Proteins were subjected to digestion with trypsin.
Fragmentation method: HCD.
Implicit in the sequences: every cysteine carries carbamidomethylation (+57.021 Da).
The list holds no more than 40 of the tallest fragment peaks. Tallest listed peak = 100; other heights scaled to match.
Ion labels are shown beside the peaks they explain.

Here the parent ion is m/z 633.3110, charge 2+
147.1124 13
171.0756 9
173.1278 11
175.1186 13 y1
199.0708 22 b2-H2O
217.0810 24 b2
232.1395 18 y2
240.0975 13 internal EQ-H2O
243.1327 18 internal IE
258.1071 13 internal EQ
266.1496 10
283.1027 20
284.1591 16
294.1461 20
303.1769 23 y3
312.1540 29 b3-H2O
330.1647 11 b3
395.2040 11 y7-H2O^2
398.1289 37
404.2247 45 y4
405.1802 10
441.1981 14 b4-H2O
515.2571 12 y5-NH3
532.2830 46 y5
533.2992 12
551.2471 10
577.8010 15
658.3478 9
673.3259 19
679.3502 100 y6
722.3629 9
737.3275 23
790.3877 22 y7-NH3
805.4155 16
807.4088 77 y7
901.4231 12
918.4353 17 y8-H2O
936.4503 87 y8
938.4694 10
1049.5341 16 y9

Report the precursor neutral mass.
Computed: 1264.607 Da. Method: (m/z − 1.00728) × 2.

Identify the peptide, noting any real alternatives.
ESIEQFQTAGR [99%]

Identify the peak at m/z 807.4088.
Peak m/z 807.4088 -> y7: the last 7 residues (QFQTAGR), charge 1+.

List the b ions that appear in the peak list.
b2 and b3.